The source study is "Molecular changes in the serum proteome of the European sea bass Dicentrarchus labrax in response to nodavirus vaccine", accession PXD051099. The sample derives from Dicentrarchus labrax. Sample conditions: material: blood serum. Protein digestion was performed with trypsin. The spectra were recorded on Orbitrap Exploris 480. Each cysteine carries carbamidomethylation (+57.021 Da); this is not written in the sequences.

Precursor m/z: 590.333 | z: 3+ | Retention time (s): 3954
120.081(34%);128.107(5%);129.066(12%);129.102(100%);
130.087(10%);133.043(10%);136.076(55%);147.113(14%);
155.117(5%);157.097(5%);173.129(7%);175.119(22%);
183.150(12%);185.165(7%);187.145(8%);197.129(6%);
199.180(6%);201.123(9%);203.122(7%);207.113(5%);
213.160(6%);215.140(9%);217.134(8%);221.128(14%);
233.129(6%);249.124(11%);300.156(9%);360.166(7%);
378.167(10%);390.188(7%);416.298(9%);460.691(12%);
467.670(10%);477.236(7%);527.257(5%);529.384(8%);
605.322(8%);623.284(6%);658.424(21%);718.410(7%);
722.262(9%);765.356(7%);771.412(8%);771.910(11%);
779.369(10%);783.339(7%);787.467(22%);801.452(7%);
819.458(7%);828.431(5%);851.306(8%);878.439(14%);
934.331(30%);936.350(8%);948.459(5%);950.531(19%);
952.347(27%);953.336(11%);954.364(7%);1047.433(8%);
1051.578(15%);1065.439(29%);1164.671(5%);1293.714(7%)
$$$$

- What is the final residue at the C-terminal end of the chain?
  R, arginine.

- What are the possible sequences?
  KVTFELTYEELLKR
Assignment confidence: 0.99

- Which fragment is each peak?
  imm. F (120.081); imm. Y (136.076); y(1) (175.119); internal-TFE (378.167); y(3) (416.298); internal-VTFE (477.236); y(4) (529.384); b(5) (605.322); y(5) (658.424); b(6) (718.410); y(12) 2+ (771.412); y(12) 2+ isotope (771.910); y(6) (787.467); b(7)-H2O (801.452); b(7) (819.458); y(7) (950.531); y(8) (1051.578); y(9) (1164.671); y(10) (1293.714)